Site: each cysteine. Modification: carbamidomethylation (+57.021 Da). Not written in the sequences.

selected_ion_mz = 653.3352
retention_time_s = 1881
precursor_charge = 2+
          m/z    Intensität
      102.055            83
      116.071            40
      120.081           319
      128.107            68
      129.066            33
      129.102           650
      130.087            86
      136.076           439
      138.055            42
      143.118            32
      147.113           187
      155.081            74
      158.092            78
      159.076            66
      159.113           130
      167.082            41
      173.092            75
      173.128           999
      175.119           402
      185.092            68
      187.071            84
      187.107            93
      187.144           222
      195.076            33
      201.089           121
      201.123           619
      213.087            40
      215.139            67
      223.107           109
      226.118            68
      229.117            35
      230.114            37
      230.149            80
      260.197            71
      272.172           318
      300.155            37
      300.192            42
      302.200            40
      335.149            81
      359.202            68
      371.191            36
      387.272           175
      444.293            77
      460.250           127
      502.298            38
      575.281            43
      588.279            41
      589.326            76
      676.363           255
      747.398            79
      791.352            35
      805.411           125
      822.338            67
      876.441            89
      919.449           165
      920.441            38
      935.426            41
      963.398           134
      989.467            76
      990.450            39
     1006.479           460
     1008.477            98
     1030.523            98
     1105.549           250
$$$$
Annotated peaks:
y1 +R	175.119
y3 +IV	387.272
y4 +D	502.298
y5 +S	589.326
y6 +S	676.363
y7 +E	805.411
y8 +N	919.449
y9 +S	1006.479
y10 +V	1105.549
b2 +SI	201.123
b3 +V	300.192
y1-NH3	158.092
a2	173.128
int VS-CO	159.113
int VS	187.107
int DI	229.117
Imm-E	102.055
Candidates, best first:
1. SIVSNESSDIVR (almost certain)
Molecular formula: C53H92N16O22
Calculated mass: 1304.6572 Da
Explained intensity: 46%
Protein match: GST C-terminal domain-containing protein (PHATRDRAFT_20885, B7G1M7)
Neutral mass: 1304.656 Da
Stretches of unproven order: S1-I2, I10-V11

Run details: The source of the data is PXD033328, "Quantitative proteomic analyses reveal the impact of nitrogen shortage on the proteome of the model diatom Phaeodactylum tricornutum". Origin (species): Phaeodactylum tricornutum. Sample details: strain: Pt1 CCMP2561; material: cells; time: 7 days. Proteolysis was carried out with trypsin. MS2 spectra: HCD, acquired on Q Exactive HF.